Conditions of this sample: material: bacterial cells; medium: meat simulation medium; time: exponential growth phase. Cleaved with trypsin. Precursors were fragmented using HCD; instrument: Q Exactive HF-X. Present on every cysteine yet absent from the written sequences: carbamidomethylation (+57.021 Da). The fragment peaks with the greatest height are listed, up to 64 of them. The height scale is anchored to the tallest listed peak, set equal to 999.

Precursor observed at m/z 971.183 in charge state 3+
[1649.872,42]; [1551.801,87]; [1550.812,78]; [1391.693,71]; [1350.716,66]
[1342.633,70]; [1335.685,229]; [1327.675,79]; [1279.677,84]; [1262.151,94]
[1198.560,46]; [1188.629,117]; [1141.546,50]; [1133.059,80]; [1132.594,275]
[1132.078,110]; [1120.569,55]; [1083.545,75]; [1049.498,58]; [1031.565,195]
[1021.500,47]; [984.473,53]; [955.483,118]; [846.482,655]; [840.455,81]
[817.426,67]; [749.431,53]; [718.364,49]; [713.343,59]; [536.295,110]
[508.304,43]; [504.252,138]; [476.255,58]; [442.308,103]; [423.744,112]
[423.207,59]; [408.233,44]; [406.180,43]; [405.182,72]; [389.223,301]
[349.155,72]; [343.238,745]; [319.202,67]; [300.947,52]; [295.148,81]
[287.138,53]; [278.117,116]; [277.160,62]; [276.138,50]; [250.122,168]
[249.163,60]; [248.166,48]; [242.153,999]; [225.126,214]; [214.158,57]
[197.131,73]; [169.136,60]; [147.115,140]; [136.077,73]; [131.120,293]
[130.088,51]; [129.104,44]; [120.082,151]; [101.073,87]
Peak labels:
b2: 242.153
y3: 343.238
y8: 846.482
b3: 389.223
y24 2+: 1335.685
b2-NH3: 225.126
y10: 1031.565
imm F: 120.082
y1: 147.115
PGSYV internal: 504.252
y8 2+: 423.744
y21 2+: 1132.078
b4: 536.295
y4: 442.308
y23 2+: 1262.151
imm Q: 101.073
y12: 1279.677
FF internal: 295.148
y15: 1550.812
imm Y: 136.077
VP internal: 197.131
PGSY internal: 405.182
y13: 1350.716
VP-CO internal: 169.136
QFF internal: 423.207
FLSQ internal: 476.255
a2: 214.158
y7: 749.431
TGQ internal: 287.138
y1-NH3: 130.088
QF internal: 276.138
FFL internal: 408.233
y1-H2O: 129.104
y16: 1649.872
Proposed peptide: IQFFLSQNFHVAEAFTGQPGSYVPVK (confident)
Formula: C138H199N33O37
Matched intensity: 68%
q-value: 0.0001
Protein: ATP synthase subunit beta (atpD, A0AAW9JY46)
Protein's organism: Carnobacterium maltaromaticum
Measured neutral mass: 2910.527 Da
Residues whose order the peaks leave open: I1-Q2, S6-H10, A12-E13, F15-T16, G17-Q18, G20-Y22, P24-V25